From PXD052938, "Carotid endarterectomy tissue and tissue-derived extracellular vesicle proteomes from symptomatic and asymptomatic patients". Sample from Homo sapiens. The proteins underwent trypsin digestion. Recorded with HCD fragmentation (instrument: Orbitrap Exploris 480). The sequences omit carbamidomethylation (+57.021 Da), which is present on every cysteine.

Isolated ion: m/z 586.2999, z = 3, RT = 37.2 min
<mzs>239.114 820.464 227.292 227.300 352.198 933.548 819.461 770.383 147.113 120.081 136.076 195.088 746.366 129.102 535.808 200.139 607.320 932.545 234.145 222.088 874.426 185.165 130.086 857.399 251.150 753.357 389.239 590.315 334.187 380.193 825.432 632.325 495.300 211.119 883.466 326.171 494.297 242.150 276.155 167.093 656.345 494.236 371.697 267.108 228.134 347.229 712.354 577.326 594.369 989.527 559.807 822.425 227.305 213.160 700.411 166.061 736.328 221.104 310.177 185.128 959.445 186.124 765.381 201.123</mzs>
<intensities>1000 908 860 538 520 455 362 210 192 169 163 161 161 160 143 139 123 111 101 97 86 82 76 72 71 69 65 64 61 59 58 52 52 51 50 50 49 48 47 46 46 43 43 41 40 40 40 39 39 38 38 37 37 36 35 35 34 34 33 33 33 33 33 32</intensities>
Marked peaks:
147.113 y1
276.155 y2
389.239 y3
632.325 y5
746.366 y6
874.426 y7
765.381 y12²⁺
228.134 b2
494.236 b4
607.320 b5
770.383 b6
883.466 b7
129.102 y1-H2O
130.086 y1-NH3
857.399 y7-NH3
753.357 b6-NH3
200.139 a2
136.076 immonium Y
Likeliest peptide: NLEHLYLQNNEIEK, high
Calculated mass: 1755.8792 Da | Error: -0.7 ppm | Bond coverage: 10 of 13 | Measured neutral mass: 1755.878 Da | Order taken from the database: N1-L2, E3-H4, N10-E11
Further peaks fit a co-eluting peptide: THLPEVFLSK [z=2] - y2 234.145, b2 239.114, y3 347.229, b3 352.198, y4 494.297, y7 819.461, y8 932.545